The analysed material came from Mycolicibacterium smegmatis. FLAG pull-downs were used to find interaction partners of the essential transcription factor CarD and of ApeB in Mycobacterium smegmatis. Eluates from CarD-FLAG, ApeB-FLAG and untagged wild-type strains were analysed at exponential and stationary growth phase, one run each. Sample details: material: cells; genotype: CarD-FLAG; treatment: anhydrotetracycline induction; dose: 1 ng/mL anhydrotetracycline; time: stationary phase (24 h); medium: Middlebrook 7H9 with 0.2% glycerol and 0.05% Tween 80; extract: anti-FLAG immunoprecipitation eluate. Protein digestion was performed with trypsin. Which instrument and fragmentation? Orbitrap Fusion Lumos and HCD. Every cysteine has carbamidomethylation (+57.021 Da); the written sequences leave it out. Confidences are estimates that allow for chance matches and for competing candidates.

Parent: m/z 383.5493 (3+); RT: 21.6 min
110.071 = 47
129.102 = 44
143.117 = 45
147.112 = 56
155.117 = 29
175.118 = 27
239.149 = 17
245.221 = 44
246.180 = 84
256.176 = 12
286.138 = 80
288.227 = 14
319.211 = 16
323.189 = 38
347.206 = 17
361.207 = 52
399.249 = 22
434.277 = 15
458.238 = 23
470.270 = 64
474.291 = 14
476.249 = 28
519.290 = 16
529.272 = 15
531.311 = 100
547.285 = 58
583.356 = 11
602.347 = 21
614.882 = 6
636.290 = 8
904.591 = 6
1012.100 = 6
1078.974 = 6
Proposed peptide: KFAEAAGIDVK
P(correct): 0.99
Modified residues: none
Formula: C52H85N13O16
Error: +2.0 ppm
Intensity explained: 60%
Bonds covered: 8 of 10
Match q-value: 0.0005
Protein: Isocitrate dehydrogenase [NADP] (MSMEG_1654, A0QSZ3)
Residues: 30-40
Taxon: Mycolicibacterium smegmatis
Neutral mass: 1147.626 Da
Order taken from the database: K1-A3
Identified fragments:
m/z 129.102: y1-H2O
m/z 147.112: y1
m/z 246.180: y2
m/z 286.138: GID internal
m/z 319.211: a3
m/z 347.206: b3
m/z 361.207: y3
m/z 458.238: b4-H2O
m/z 474.291: y4
m/z 476.249: b4
m/z 519.290: a5
m/z 529.272: b5-H2O
m/z 531.311: y5
m/z 547.285: b5
m/z 602.347: y6